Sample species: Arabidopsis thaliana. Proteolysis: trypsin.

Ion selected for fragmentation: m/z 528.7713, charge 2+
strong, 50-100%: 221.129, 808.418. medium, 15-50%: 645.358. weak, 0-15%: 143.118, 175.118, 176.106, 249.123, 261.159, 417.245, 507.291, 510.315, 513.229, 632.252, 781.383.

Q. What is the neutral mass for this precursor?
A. It is 1055.528 Da, since (m/z − 1.00728) × 2 gives that value.

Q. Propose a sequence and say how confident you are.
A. TFYDLLER
Reliability: secure

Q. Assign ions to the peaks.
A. 175.12 y1; 417.25 y3; 645.36 y5; 808.42 y6; 249.12 b2; 221.13 a2

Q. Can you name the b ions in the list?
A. b2.

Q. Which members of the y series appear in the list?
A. y1, y3, y5 and y6.